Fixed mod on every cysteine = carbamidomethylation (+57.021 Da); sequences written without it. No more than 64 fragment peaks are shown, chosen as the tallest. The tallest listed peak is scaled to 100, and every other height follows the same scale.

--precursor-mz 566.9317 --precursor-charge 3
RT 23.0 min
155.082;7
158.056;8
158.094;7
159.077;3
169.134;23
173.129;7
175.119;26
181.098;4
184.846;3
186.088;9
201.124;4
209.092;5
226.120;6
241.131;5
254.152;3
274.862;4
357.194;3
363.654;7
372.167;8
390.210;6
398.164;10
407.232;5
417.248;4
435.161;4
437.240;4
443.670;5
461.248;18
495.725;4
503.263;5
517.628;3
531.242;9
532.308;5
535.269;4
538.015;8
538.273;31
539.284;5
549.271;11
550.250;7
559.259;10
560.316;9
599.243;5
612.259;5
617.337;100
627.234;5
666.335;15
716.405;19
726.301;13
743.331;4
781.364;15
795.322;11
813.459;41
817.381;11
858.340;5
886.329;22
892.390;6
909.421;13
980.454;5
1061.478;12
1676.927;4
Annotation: y1 at 175.119, y3 at 390.210, y4 at 461.248, y5 at 560.316, y6 at 617.337, y7 at 716.405, y8 at 813.459, y8^2 at 407.232, b5 at 612.259, b6 at 726.301, b6^2 at 363.654, b7 at 886.329, b7^2 at 443.670, y1-NH3 at 158.094, y10-H2O^2 at 535.269, b7-NH3^2 at 435.161, a7 at 858.340, internal-AS at 159.077, internal-PVG at 254.152
Rank 1: VCHTNNCPVGVASQR
How sure: secure
PTMs: only the fixed ones; Molecular formula: C67H111N25O23S2; Backbone bonds with an ion: 9 of 14; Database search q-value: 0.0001; Neutral mass: 1697.773 Da; Order taken from the database: V1-N5, S13-Q14

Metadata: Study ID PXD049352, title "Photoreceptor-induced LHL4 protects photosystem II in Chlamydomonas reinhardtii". Origin (species): Chlamydomonas reinhardtii. The digesting enzyme was trypsin. Acquisition was done on Orbitrap Exploris 480.